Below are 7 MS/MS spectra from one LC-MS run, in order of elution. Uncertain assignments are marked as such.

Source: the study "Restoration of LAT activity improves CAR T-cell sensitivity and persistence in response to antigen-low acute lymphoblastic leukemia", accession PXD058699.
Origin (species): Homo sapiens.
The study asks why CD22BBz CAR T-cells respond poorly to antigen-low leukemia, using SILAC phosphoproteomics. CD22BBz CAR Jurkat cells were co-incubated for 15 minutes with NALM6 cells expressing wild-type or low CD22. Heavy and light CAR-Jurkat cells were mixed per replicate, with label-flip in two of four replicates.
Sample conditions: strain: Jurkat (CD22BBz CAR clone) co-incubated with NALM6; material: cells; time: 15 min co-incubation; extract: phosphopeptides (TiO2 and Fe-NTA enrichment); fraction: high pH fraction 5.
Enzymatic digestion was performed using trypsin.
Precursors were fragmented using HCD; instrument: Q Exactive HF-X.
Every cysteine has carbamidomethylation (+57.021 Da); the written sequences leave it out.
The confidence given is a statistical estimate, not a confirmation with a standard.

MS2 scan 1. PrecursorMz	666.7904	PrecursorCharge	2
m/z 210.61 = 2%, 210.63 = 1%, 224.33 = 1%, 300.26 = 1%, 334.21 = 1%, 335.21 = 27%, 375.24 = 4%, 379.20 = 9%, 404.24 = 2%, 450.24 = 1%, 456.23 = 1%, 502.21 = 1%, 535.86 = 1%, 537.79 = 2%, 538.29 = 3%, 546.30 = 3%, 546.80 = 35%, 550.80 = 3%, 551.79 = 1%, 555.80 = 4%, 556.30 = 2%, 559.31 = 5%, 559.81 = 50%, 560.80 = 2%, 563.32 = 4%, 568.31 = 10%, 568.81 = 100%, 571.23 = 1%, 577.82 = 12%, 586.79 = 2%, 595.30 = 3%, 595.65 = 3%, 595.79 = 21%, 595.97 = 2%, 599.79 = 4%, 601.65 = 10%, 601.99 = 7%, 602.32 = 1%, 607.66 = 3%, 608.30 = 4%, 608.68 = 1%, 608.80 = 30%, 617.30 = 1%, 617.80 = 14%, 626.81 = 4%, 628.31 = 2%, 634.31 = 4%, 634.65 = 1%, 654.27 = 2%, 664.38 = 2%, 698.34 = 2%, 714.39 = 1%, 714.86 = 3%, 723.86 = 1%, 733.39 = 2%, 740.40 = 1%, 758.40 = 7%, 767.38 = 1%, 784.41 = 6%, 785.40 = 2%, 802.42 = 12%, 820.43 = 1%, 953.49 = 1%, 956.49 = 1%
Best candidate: R(+6)TDALTS(ph)S(ph)PGR(+6), probability 85%
Chemical formula: C34[13C]12H83N17O24P2 | Matched intensity: 15% | Taxon: Homo sapiens
Annotated peaks:
mz,ion
335.21,y3
502.21,y4
379.20,b3
450.24,b4
563.32,b5
664.38,b6
404.24,y4-H3PO4
571.23,y5-H3PO4
546.30,b5-NH3
733.39,b7-H3PO4
617.80,precursor-H3PO4++

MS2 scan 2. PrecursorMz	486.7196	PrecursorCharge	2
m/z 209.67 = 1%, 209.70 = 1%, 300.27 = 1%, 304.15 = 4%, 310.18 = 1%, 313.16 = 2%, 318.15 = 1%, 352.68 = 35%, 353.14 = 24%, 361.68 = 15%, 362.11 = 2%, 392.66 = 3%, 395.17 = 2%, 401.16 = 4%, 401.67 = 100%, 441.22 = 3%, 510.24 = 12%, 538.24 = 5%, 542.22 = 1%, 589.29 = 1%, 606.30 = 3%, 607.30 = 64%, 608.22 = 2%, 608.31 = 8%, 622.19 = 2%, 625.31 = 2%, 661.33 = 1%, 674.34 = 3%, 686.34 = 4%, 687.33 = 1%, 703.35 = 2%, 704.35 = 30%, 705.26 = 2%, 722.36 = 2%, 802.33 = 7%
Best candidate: GLPPS(ph)MER(+6), probability 99%
Chemical formula: C31[13C]6H64N11O15PS | Matched intensity: 83% | Taxon: Homo sapiens
Annotated peaks:
mz,ion
310.18,y2
441.22,y3
608.22,y4
705.26,y5
353.14,y5++
802.33,y6
401.67,y6++
510.24,y4-H3PO4
607.30,y5-H3PO4
304.15,y5-H3PO4++
704.35,y6-H3PO4
352.68,y6-H3PO4++
392.66,y6-H2O++
362.11,int PPS(ph)
622.19,int PPS(ph)ME

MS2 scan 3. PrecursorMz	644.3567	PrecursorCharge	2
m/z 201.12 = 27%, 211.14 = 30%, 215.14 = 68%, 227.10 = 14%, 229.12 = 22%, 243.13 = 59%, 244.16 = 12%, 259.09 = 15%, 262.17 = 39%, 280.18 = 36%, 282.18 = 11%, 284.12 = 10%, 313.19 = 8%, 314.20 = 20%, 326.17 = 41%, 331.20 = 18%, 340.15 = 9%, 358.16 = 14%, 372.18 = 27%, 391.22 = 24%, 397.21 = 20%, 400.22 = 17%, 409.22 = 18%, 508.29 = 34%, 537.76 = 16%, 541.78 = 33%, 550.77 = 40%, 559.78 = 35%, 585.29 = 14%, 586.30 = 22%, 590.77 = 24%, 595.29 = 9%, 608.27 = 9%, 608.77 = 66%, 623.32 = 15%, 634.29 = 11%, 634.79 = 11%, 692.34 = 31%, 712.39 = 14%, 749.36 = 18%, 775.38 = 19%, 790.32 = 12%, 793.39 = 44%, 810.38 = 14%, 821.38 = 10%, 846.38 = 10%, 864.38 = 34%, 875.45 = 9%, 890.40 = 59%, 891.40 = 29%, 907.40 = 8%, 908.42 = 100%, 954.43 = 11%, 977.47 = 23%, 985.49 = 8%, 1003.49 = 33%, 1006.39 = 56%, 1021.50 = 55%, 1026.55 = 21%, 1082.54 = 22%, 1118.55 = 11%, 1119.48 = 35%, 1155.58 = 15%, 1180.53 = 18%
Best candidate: K(+4)ESYSIYVYK(+4), probability 45%
Annotated peaks:
mz,ion
314.20,y2
1026.55,y8
1155.58,y9
262.17,b2
712.39,b6
875.45,b7
244.16,b2-H2O

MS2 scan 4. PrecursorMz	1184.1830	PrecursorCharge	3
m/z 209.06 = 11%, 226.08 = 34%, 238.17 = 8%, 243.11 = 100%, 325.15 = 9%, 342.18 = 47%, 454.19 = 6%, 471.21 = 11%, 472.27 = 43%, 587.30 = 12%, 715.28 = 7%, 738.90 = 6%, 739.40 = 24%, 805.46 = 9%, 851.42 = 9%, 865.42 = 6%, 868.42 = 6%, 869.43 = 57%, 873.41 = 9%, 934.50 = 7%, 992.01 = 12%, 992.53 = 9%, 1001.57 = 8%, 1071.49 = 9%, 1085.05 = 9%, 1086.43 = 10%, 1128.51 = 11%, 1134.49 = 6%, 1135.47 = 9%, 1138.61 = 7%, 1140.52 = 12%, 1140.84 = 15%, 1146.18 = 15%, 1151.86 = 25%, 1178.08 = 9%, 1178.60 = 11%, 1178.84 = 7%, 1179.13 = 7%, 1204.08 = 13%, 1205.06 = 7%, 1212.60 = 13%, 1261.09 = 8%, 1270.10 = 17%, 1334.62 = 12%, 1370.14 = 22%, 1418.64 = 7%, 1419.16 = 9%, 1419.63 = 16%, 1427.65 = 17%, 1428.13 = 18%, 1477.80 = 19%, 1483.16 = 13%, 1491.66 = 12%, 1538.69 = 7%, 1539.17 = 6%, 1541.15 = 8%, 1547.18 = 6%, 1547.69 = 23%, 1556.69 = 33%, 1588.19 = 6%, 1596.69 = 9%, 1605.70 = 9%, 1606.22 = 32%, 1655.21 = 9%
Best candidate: NQVEEDAEDS(ph)GEADDEEK(+4)PEIHK(+4)PGQNSFSK(+4), probability 85%
Chemical formula: C142H205[2H]12N40O64P | Matched intensity: 30% | Taxon: Homo sapiens
Annotated peaks:
mz,ion
238.17,y2
472.27,y4
738.90,y13++
1261.09,y22++
1418.64,y25++
243.11,b2
342.18,b3
715.28,b6
851.42,y8-NH3
1596.69,y28-NH3++
226.08,b2-NH3
325.15,b3-NH3
454.19,b4-NH3

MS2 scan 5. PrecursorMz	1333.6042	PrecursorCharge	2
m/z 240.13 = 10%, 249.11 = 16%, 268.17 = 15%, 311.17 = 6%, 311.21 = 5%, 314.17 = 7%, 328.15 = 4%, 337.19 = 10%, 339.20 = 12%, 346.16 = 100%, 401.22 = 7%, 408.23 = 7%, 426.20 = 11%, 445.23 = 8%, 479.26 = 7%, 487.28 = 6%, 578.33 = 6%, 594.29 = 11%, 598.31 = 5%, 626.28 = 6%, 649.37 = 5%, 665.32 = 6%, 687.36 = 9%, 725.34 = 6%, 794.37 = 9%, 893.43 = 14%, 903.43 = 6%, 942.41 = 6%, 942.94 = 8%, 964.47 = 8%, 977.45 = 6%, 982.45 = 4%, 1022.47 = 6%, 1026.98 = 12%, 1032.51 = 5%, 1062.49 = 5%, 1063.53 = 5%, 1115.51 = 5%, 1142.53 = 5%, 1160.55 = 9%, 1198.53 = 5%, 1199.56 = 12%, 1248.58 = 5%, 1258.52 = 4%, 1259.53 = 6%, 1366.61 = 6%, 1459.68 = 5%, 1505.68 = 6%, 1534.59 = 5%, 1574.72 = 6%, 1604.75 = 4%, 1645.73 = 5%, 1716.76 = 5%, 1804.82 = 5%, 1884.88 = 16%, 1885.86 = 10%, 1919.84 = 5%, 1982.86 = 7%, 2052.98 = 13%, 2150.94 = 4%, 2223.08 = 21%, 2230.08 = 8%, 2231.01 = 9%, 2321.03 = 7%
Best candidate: VAPAPAAADAEVEQTDAES(ph)K(+4)DAVPTE, probability 95%
Chemical formula: C108H169[2H]4N28O48P | Matched intensity: 60% | Taxon: Homo sapiens
Annotated peaks:
mz,ion
249.11,y2
346.16,y3
445.23,y4
268.17,b3
339.20,b4
578.33,b7
649.37,b8
964.47,b11
1063.53,b12
2150.94,b21
2321.03,b23
328.15,y3-H2O
1032.51,y10-H3PO4
1248.58,y12-H3PO4
1505.68,y14-H3PO4
1604.75,y15-H3PO4
1804.82,y17-H3PO4
1919.84,y18-H3PO4
1115.51,y22-H3PO4++
1199.56,y24-H3PO4++
2052.98,b21-H3PO4
1026.98,b21-H3PO4++
1062.49,b22-H3PO4++
2223.08,b23-H3PO4
1160.55,b24-H3PO4++
311.21,a4
240.13,int APA
311.17,int APAA
337.19,int APAP
426.20,int PAAAD
479.26,int PAPAAA

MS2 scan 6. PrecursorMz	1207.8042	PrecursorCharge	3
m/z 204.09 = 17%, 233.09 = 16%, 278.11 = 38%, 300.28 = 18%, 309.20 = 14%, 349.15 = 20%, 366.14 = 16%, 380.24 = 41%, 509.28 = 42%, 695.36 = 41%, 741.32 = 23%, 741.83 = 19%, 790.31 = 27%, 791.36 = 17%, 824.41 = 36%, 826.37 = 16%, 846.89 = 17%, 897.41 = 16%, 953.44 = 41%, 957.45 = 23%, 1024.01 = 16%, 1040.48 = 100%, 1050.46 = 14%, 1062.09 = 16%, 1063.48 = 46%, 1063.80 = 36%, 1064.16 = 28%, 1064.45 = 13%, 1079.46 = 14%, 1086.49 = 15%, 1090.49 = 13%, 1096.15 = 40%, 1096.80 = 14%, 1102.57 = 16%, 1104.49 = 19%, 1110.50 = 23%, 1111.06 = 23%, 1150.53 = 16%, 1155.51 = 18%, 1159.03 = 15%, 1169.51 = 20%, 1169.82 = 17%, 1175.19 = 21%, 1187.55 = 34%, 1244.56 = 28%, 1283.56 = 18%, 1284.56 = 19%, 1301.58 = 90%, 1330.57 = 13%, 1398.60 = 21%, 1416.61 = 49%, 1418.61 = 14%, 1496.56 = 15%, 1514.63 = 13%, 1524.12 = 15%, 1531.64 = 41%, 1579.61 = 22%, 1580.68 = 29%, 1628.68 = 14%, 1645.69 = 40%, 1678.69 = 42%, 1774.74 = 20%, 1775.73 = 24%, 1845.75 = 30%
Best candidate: YNAESTER(+6)ES(ph)QDT(ph)VAENDDGGFSEEWEAQR(+6), probability 85%; alternatively YNAES(ph)TER(+6)ESQDT(ph)VAENDDGGFSEEWEAQR(+6), probability 5%
Chemical formula: C129[13C]12H207N41O67P2 | Matched intensity: 61% | Taxon: Homo sapiens
Annotated peaks (best match):
mz,ion
309.20,y2
380.24,y3
509.28,y4
695.36,y5
824.41,y6
953.44,y7
1040.48,y8
1187.55,y9
1244.56,y10
1301.58,y11
1416.61,y12
1531.64,y13
1645.69,y14
1774.74,y15
1845.75,y16
278.11,b2
349.15,b3
957.45,b8
1086.49,b9
1496.56,b12
1169.51,y9-H2O
1284.56,y11-NH3
1514.63,y13-NH3
1628.68,y14-NH3
1155.51,b10-H3PO4
1283.56,b11-H3PO4
1398.60,b12-H3PO4
1579.61,b13-H3PO4
790.31,b13-H3PO4++
1678.69,b14-H3PO4
1775.73,y15 isotope

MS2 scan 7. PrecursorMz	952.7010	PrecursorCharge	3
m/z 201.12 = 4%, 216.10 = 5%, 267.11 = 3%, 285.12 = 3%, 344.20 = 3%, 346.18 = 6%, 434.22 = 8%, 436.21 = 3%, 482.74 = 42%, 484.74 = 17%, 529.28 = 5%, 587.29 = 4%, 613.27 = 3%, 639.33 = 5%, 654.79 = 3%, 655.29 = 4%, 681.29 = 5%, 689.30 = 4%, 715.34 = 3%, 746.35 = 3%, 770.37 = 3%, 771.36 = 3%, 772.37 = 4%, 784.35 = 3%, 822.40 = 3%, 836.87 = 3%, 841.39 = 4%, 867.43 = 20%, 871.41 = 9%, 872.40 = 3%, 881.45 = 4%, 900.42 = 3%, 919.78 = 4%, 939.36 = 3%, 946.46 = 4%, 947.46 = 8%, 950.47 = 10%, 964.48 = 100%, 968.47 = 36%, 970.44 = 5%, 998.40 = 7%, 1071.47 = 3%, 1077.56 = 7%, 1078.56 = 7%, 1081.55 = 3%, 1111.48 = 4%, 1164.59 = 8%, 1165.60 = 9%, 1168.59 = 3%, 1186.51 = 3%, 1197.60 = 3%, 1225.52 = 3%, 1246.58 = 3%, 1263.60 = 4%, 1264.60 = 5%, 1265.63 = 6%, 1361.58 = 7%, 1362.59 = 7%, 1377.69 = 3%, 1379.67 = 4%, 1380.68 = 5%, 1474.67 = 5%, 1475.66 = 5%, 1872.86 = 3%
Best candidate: GQDTVAIEGFT(ph)DEEDTES(ph)GGEGQYR(+6), probability 45%; alternatively GQDT(ph)VAIEGFTDEEDTES(ph)GGEGQYR(+6), probability 40%
Taxon: Homo sapiens
Annotated peaks (best match):
mz,ion
344.20,y2
529.28,y4
715.34,y6
772.37,y7
939.36,y8
871.41,b9
841.39,y8-H3PO4
970.44,y9-H3PO4
1071.47,y10-H3PO4
1186.51,y11-H3PO4